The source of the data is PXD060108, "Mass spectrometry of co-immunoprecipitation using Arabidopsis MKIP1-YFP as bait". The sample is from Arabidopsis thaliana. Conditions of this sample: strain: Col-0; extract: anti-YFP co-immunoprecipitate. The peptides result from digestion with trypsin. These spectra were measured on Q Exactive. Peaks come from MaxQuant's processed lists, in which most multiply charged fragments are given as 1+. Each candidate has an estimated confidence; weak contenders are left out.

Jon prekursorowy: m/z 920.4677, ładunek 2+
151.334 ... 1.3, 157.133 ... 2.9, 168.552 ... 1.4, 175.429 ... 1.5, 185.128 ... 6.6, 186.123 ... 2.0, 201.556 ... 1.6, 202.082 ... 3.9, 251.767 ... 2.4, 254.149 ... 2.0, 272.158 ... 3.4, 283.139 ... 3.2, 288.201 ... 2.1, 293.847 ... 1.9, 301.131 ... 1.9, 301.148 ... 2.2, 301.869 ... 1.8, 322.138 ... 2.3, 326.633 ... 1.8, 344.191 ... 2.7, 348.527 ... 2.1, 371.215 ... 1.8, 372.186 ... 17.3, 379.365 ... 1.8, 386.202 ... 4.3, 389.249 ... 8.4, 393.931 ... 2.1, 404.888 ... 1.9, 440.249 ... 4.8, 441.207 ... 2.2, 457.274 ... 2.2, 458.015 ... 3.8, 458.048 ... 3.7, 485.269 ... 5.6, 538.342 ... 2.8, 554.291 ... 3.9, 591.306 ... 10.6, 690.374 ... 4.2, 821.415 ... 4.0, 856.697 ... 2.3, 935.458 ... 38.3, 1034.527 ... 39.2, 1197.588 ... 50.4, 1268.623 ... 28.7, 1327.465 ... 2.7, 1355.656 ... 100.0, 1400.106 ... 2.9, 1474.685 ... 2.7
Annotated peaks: a2 157.133, b2 185.128, int(SN) 202.082, b3-H2O 254.149, b3 272.158, int(SNV-H2O) 283.139, y2 288.201, int(SNV) 301.148, int(SAY) 322.138, int(ASNV) 372.186, b4 386.202, y3 389.249, a5 457.274, b5 485.269, b6-H2O 554.291, y5 591.306, y6 690.374, y7 821.415, y8 935.458, y9 1034.527, y10 1197.588, y11 1268.623, y12 1355.656
Best match: IASNVSAYVNMVSDTLR, 0.99
Error: +0.7 ppm; Intensity explained: 86%; Bonds covered: 13 of 16; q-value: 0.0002; Measured neutral mass: 1838.921 Da